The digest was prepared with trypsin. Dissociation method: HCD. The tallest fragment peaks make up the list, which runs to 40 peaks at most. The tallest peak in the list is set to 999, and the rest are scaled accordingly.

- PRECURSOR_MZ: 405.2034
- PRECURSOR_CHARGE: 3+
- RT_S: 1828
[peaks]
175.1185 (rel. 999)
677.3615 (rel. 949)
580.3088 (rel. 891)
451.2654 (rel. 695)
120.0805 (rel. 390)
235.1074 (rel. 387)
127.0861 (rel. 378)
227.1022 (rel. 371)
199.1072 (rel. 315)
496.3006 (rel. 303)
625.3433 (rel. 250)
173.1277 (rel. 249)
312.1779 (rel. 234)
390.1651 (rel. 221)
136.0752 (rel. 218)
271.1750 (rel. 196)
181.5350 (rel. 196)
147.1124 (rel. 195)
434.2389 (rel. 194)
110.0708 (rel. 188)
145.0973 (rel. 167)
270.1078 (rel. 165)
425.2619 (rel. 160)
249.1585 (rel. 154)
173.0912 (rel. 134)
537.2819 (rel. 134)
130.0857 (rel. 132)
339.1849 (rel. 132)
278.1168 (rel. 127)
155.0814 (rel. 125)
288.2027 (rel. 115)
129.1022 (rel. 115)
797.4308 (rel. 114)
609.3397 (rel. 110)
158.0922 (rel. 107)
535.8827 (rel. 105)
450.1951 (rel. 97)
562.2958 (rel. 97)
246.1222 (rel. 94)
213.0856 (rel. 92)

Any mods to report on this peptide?
None.

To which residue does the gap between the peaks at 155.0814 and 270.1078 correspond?
A residue mass of 115.0269, that of aspartate (D), matches the observed gap of 115.0264.

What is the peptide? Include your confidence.
GPDFTAEALHR
Confidence in the match: confident, 99%

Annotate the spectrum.
175.12 y1, 312.18 y2, 425.26 y3, 496.30 y4, 625.34 y5, 797.43 y7, 155.08 b2, 270.11 b3, 158.09 y1-NH3, 127.09 a2, 110.07 imm(H), 120.08 imm(F)

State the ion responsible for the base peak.
m/z 175.1185 is identified as y1, representing the last residue (R), charge 1+.

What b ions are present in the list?
b2 and b3.

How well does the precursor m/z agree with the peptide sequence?
The mass error is -0.3 ppm, as the calculated m/z is 405.2035.